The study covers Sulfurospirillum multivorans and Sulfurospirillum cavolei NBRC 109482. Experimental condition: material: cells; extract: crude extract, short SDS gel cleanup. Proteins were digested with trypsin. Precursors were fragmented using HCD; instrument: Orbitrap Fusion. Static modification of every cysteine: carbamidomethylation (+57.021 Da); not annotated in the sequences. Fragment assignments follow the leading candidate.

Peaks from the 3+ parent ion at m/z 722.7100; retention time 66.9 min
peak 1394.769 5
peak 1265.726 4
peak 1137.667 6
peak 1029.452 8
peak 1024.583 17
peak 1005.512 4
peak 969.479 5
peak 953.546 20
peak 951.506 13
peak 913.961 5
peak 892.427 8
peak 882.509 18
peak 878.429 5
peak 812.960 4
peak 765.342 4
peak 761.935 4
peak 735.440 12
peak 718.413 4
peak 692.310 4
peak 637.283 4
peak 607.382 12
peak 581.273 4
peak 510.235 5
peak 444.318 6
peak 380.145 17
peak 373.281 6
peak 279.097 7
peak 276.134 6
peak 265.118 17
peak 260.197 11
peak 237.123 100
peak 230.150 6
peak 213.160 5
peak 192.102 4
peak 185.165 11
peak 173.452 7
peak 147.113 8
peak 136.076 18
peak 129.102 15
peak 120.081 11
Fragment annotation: 147.113 y_1 +K; 260.197 y_2 +I; 373.281 y_3 +I; 444.318 y_4 +A; 607.382 y_5 +Y; 735.440 y_6 +Q; 882.509 y_7 +F; 953.546 y_8 +A; 1024.583 y_9 +A; 1137.667 y_10 +L; 1265.726 y_11 +Q; 1394.769 y_12 +E; 761.935 y_13²⁺ +K; 951.506 y_16²⁺ +DYT; 265.118 b_2 +TY; 380.145 b_3 +D; 1029.452 b_8; 129.102 y_1-H2O; 718.413 y_6-NH3; 237.123 a_2; 230.150 internal TK; 276.134 internal FQ; 279.097 internal YD; 510.235 internal AFQY; 120.081 imm F; 136.076 imm Y
Proposed peptide: TYDYTKEQLAAFQYAIIK [high, 99%]
PTMs: none
Monoisotopic mass: 2165.1045 Da
Precursor error: +1.7 ppm
Matched intensity: 83%
Backbone bonds with an ion: 15 of 17
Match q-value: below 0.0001
Protein: Peptidyl-prolyl cis-trans isomerase (ppiA, A0AA86AKK2)
Neutral mass: 2165.108 Da
Residues whose order the peaks leave open: T1-Y2, Y4-T5